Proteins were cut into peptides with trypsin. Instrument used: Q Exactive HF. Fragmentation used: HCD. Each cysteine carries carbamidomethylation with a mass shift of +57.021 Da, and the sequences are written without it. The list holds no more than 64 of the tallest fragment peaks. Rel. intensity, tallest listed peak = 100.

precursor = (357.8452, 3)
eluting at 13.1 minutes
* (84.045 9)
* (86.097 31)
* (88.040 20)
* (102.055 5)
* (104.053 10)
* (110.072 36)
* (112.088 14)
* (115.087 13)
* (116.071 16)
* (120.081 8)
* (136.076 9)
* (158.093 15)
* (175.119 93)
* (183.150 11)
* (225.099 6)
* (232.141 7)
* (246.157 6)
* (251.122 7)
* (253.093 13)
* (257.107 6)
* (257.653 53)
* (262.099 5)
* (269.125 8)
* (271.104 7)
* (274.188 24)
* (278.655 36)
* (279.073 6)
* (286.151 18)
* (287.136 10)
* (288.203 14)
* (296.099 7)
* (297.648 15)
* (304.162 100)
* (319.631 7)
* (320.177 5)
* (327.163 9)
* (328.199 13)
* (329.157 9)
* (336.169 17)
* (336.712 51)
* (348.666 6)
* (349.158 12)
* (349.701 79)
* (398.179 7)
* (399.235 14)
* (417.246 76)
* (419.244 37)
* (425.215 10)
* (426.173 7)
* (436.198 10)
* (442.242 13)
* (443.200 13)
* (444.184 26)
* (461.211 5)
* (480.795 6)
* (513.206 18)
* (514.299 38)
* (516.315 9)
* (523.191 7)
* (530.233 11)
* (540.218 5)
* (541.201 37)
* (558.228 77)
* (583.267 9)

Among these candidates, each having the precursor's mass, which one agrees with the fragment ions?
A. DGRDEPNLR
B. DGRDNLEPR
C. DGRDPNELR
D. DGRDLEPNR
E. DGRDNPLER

Option E: DGRDNPLER.

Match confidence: 99%
Assignments:
| m/z | ion |
|---|---|
| 304.162 | y(2) |
| 175.119 | y(1) |
| 558.228 | b(5) |
| 417.246 | y(3) |
| 257.653 | y(4)++ |
| 514.299 | y(4) |
| 541.201 | b(5)-NH3 |
| 86.097 | Imm-L/I |
| 444.184 | b(4) |
| 88.040 | a(1) |
| 286.151 | y(2)-H2O |
| 158.093 | y(1)-NH3 |
| 112.088 | Imm-R-NH3 |
| 399.235 | y(3)-H2O |
| 443.200 | int. GRDN |
| 530.233 | a(5) |
| 287.136 | y(2)-NH3 |
| 329.157 | b(3) |
| 84.045 | Imm-E-H2O |
| 271.104 | b(5)-NH3++ |
| 319.631 | b(6)-NH3++ |
| 426.173 | b(4)-H2O |
| 540.218 | b(5)-H2O |
| 102.055 | Imm-E |